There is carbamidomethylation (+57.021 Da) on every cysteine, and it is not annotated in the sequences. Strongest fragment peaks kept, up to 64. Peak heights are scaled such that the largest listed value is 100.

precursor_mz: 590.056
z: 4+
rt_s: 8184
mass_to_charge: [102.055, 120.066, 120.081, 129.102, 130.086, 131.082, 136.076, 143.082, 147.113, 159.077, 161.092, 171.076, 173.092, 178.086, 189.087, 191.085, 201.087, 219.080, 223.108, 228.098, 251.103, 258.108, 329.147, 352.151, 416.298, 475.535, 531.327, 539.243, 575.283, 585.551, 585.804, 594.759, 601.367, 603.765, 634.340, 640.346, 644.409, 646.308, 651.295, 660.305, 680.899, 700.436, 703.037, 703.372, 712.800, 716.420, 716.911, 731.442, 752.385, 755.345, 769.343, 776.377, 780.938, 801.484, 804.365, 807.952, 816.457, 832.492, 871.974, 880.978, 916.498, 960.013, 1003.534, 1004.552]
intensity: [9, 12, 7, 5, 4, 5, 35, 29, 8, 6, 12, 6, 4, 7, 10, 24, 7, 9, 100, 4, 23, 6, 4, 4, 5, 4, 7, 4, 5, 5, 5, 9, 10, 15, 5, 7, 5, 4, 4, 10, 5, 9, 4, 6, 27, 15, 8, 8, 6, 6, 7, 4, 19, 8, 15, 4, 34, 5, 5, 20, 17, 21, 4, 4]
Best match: SYTSSAEAEASRLTATSIDRLK [almost certain, 99%]
Modified residues: none | Chemical formula: C98H165N29O38 | Matched intensity: 62% | Cleavages seen: 15 of 21 | Species: Homo sapiens | Neutral mass: 2356.195 Da | Residues the ladder does not order: S1-Y2, S11-A15, R20-L21
Fragment matches: 147.113 y1, 416.298 y3, 531.327 y4, 644.409 y5, 731.442 y6, 832.492 y7, 680.899 y12^2+, 716.420 y13^2+, 780.938 y14^2+, 816.457 y15^2+, 880.978 y16^2+, 916.498 y17^2+, 960.013 y18^2+, 640.346 y18^3+, 1003.534 y19^2+, 703.037 y20^3+, 251.103 b2, 352.151 b3, 129.102 y1-H2O, 130.086 y1-NH3, 807.952 y15-NH3^2+, 871.974 y16-H2O^2+, 223.108 a2, 585.551 parent-H2O^4+, 131.082 int. SA-CO, 159.077 int. SA, 161.092 int. TS-CO, 171.076 int. TS-H2O, 173.092 int. TA, 189.087 int. TS, 201.087 int. AE, 102.055 imm(E), 136.076 imm(Y), 585.804 parent-H2O^4+ isotope, 703.372 y20^3+ isotope

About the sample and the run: Material from Homo sapiens was analysed. The sample: method: Q Exactive, LC-MS/MS. MS/MS fragmentation: HCD.